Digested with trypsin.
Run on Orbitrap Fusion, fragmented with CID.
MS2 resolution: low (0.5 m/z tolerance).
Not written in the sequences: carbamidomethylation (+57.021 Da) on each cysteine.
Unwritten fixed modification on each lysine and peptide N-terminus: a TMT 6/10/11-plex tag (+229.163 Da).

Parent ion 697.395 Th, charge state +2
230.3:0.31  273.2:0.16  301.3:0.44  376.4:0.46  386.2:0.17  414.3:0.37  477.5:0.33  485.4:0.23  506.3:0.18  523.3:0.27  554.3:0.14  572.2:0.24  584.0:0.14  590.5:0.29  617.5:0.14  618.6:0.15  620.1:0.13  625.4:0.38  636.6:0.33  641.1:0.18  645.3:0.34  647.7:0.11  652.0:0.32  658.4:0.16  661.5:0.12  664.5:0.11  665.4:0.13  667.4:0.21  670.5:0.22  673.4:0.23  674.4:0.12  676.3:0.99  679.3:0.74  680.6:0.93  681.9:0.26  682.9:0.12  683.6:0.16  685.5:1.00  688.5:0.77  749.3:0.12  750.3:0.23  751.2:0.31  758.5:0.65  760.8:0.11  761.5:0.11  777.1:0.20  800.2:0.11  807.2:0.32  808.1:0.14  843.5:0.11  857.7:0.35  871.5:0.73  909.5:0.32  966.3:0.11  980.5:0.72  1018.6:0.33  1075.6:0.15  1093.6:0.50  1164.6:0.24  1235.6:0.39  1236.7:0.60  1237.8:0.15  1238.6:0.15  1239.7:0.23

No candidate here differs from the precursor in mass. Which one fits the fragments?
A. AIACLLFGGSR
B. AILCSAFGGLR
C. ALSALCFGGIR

A, AIACLLFGGSR.

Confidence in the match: 0.99
Fragment assignments: 688.5: p-18^2, 871.5: b6, 980.5: y9, 758.5: b5, 1093.6: y10, 376.4: y4, 301.3: b1, 414.3: b2, 645.3: b4, 1018.6: b7, 636.6: y6, 909.5: y8, 523.3: y5, 485.4: b3, 506.3: y5-17, 386.2: a2, 273.2: a1, 1075.6: b8, 617.5: a4, 749.3: y7